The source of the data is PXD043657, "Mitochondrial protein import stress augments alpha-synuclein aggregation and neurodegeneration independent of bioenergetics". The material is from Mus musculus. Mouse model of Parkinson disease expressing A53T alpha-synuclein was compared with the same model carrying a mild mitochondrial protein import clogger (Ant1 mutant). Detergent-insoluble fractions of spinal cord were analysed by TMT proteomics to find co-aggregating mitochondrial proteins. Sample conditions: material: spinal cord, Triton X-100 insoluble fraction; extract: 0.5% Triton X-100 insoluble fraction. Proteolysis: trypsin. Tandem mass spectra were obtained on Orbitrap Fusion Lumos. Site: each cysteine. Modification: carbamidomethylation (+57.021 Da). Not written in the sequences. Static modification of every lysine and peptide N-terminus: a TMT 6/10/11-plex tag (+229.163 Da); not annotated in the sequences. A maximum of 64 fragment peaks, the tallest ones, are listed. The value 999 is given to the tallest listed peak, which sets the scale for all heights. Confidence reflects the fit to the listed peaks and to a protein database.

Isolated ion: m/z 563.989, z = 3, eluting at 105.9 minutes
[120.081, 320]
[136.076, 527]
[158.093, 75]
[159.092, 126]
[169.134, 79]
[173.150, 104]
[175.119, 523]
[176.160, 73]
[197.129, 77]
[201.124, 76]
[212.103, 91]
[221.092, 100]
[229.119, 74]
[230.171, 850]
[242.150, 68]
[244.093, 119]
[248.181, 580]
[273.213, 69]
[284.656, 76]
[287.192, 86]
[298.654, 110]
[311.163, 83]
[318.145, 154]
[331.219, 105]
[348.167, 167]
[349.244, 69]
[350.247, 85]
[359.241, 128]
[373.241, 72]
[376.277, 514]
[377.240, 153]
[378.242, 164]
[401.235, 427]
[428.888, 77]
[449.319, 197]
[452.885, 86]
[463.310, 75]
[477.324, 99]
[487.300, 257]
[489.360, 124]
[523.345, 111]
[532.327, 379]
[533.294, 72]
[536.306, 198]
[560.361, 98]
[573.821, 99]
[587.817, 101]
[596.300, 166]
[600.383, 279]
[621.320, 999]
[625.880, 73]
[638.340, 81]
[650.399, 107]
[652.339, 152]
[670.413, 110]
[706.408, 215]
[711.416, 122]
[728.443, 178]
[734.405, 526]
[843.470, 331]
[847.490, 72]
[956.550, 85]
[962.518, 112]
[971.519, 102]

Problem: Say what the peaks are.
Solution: 175.119 = y(1); 359.241 = y(3); 487.300 = y(4); 600.383 = y(5); 728.443 = y(6); 843.470 = y(7); 956.550 = y(8); 287.192 = b(1); 401.235 = b(2); 621.320 = b(4); 734.405 = b(5); 847.490 = b(6); 962.518 = b(7); 158.093 = y(1)-NH3; 711.416 = y(6)-NH3; 373.241 = a(2); 536.306 = a(3); 706.408 = a(5); 201.124 = int(LD-CO); 221.092 = int(YG); 229.119 = int(LD); 242.150 = int(QI); 244.093 = int(DQ); 136.076 = Y immonium; 230.171 = tag ion

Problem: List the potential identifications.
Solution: GNYGLLDQIQALR (confidence 99%)

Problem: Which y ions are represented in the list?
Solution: y1, y3, y4, y5, y6, y7 and y8.

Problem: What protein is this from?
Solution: Neuroligin-2 (Nlgn2, Q69ZK9), residues 231 to 243 (shared; other genes: 4).

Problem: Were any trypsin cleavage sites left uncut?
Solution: The peptide contains none.